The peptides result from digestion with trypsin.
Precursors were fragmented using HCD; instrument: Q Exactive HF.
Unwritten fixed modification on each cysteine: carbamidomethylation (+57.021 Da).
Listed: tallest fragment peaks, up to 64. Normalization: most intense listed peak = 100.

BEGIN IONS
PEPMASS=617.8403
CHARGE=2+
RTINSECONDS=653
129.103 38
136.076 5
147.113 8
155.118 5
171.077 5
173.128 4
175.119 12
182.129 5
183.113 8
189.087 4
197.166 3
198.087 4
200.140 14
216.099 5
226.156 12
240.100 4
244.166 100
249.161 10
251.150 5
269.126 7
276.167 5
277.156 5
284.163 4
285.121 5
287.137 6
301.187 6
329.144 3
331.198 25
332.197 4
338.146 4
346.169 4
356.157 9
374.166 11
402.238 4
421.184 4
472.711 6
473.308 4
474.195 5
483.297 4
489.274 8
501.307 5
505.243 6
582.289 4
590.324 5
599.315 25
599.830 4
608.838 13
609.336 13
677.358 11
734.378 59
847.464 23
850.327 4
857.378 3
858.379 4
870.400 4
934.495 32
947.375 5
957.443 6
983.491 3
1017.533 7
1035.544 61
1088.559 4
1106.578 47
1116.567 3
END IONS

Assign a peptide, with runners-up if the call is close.
KATSLGSSQLSR
Assignment confidence: high

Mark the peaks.
ion	m/z
y10	1035.544
y7	734.378
y11	1106.578
y9	934.495
y8	847.464
b2	200.140
parent-H2O^2 iso1	609.336
parent-H2O^2	608.838
y1	175.119
y6	677.358
b2-NH3	183.113
y10-H2O	1017.533
b3	301.187
int(SQ)	216.099
y5	590.324
b2-H2O	182.129
b5	501.307
int(TS-H2O)	171.077
int(SQ-H2O)	198.087
b5-H2O	483.297
a5	473.308
b3-NH3	284.163
int(TS)	189.087

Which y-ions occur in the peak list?
y1, y5, y6, y7, y8, y9, y10 and y11.

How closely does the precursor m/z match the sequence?
The theoretical value, m/z 617.8411, yields a relative error of -1.3 ppm.

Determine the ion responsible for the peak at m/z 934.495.
m/z 934.495 is y9: the last 9 residues (SLGSSQLSR), charge 1+.

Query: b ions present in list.
b2, b3 and b5.